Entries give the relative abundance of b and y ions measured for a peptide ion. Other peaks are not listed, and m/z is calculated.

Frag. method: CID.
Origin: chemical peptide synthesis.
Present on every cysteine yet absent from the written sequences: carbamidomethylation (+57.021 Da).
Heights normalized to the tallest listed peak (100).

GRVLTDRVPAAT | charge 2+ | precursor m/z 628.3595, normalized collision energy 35
191.103  1 [y2]
214.130  9 [b2]
262.140  1 [y3]
307.685  1 [y6^2]
313.198  8 [b3]
359.193  5 [y4]
365.198  3 [y7^2]
399.733  7 [b7^2]
426.282  16 [b4]
449.267  2 [b8^2]
458.261  8 [y5]
472.264  3 [y9^2]
527.330  40 [b5]
533.312  9 [b10^2]
568.830  100 [b11^2]
599.849  22 [y11^2]
614.362  16 [y6]
642.357  9 [b6]
729.389  9 [y7]
798.458  5 [b7]
830.437  12 [y8]
897.526  2 [b8]
943.521  18 [y9]
994.579  2 [b9]
1042.589  33 [y10]
1065.616  1 [b10]
1136.653  2 [b11]
1198.690  1 [y11]

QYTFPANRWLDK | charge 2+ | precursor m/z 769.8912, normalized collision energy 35
262.140  10 [y2]
292.129  7 [b2]
375.224  18 [y3]
393.177  7 [b3]
500.272  28 [y8^2]
540.245  4 [b4]
561.303  8 [y4]
573.806  13 [y9^2]
582.783  2 [b9^2]
624.330  36 [y10^2]
637.298  2 [b5]
639.325  2 [b10^2]
696.838  27 [b11^2]
705.862  23 [y11^2]
708.335  1 [b6]
717.404  6 [y5]
822.378  1 [b7]
831.447  5 [y6]
902.484  7 [y7]
978.479  6 [b8]
999.537  100 [y8]
1146.605  18 [y9]
1164.558  8 [b9]
1247.653  18 [y10]
1277.643  16 [b10]
1392.670  13 [b11]
1410.716  1 [y11]

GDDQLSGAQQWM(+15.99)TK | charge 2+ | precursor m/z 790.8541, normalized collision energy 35
248.160  4 [y2]
288.083  3 [b3]
395.196  17 [y3]
416.141  5 [b4]
483.229  2 [y8^2]
529.225  20 [b5]
581.275  42 [y4]
583.287  1 [y10^2]
616.257  15 [b6]
647.316  4 [y11^2]
673.279  5 [b7]
704.830  6 [y12^2]
709.334  35 [y5]
744.316  17 [b8]
762.343  1 [y13^2]
837.392  39 [y6]
872.374  14 [b9]
908.429  15 [y7]
965.451  67 [y8]
1000.433  18 [b10]
1052.483  100 [y9]
1165.567  18 [y10]
1186.512  14 [b11]
1293.626  1 [y11]
1333.548  10 [b12]
1434.595  5 [b13]

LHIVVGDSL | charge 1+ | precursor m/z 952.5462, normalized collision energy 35
334.161  1 [y3]
364.234  59 [b3]
391.182  1 [y4]
463.303  60 [b4]
490.251  13 [y5]
562.371  100 [b5]
589.319  18 [y6]
619.393  26 [b6]
702.403  24 [y7]
734.420  83 [b7]
821.452  87 [b8]
839.462  8 [y8]

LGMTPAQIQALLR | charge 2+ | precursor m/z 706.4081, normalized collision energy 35
288.203  2 [y2]
302.153  1 [b3]
357.237  2 [y6^2]
401.287  3 [y3]
403.201  13 [b4]
421.266  1 [y7^2]
456.785  1 [y8^2]
472.324  8 [y4]
500.254  1 [b5]
505.311  25 [y9^2]
555.835  22 [y10^2]
571.291  2 [b6]
600.383  10 [y5]
621.355  4 [y11^2]
649.866  2 [y12^2]
713.467  9 [y6]
812.433  3 [b8]
841.525  8 [y7]
912.562  4 [y8]
940.492  3 [b9]
1009.615  100 [y9]
1011.529  4 [b10]
1110.663  7 [y10]
1124.613  3 [b11]
1237.697  3 [b12]
1241.703  1 [y11]
1298.725  1 [y12]

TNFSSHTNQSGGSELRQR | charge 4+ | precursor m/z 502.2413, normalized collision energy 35
152.092  1 [y2^2]
175.119  1 [y1]
216.098  10 [b2]
230.143  1 [y3^2]
282.491  1 [y7^3]
286.685  4 [y4^2]
301.498  1 [y8^3]
303.178  1 [y2]
330.509  1 [y9^3]
351.206  1 [y5^2]
363.166  3 [b3]
373.195  1 [y10^3]
388.172  1 [b7^2]
394.722  1 [y6^2]
411.209  1 [y11^3]
423.233  2 [y7^2]
444.892  2 [y12^3]
445.194  2 [b8^2]
451.744  10 [y8^2]
459.279  1 [y3]
490.578  5 [y13^3]
495.260  13 [y9^2]
509.223  1 [b9^2]
519.589  8 [y14^3]
537.230  1 [b5]
548.600  28 [y15^3]
552.739  2 [b10^2]
559.289  3 [y10^2]
568.596  1 [b16^3]
572.363  1 [y4]
581.250  1 [b11^2]
597.622  100 [y16^3]
611.282  1 [b17^3]
616.311  1 [y11^2]
635.637  6 [y17^3]
666.834  1 [y12^2]
674.289  1 [b6]
701.405  1 [y5]
717.798  1 [b14^2]
735.364  1 [y13^2]
774.340  1 [b15^2]
775.337  1 [b7]
778.880  1 [y14^2]
822.396  1 [y15^2]
889.380  1 [b8]
895.930  1 [y16^2]
916.420  1 [b17^2]
1017.438  1 [b9]
1218.513  1 [b12]

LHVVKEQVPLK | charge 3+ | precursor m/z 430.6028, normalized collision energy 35
147.113  3 [y1]
179.128  1 [y3^2]
225.147  1 [b4^2]
251.150  30 [b2]
260.197  1 [y2]
289.195  1 [b5^2]
350.219  12 [b3]
353.716  2 [b6^2]
357.213  9 [y6^2]
357.250  9 [y3]
417.745  2 [b7^2]
421.261  10 [y7^2]
449.287  3 [b4]
456.318  3 [y4]
467.279  4 [b8^2]
470.795  17 [y8^2]
515.806  7 [b9^2]
520.329  100 [y9^2]
572.348  18 [b10^2]
577.382  1 [b5]
584.377  3 [y5]
588.859  6 [y10^2]
706.425  1 [b6]
713.419  5 [y6]
834.483  1 [b7]
841.514  3 [y7]
933.552  2 [b8]
940.583  1 [y8]
1030.604  1 [b9]

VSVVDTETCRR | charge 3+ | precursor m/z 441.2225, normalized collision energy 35
166.114  1 [y2^2]
175.119  1 [y1]
187.108  9 [b2]
246.129  1 [y3^2]
286.176  1 [b3]
296.653  1 [y4^2]
331.220  1 [y2]
361.174  1 [y5^2]
385.245  1 [b4]
411.698  7 [y6^2]
469.211  10 [y7^2]
491.251  1 [y3]
500.271  1 [b5]
518.746  24 [y8^2]
568.280  100 [y9^2]
592.298  1 [y4]
601.319  1 [b6]
611.796  55 [y10^2]
721.341  1 [y5]
730.362  1 [b7]

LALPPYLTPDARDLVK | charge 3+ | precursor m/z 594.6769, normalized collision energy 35
180.136  1 [y3^2]
185.128  3 [b2]
246.181  1 [y2]
298.213  6 [b3]
351.219  2 [y6^2]
359.265  1 [y3]
395.265  1 [b4]
457.259  1 [y8^2]
474.292  1 [y4]
492.318  1 [b5]
507.783  6 [y9^2]
564.325  1 [y10^2]
630.393  1 [y5]
645.856  1 [y11^2]
655.381  1 [b6]
694.383  6 [y12^2]
701.430  1 [y6]
712.383  1 [b13^2]
742.909  100 [y13^2]
768.925  1 [b14^2]
799.451  22 [y14^2]
818.459  1 [b15^2]
834.970  5 [y15^2]
869.513  1 [b8]
913.510  1 [y8]
1014.558  1 [y9]
1081.593  1 [b10]
1127.642  1 [y10]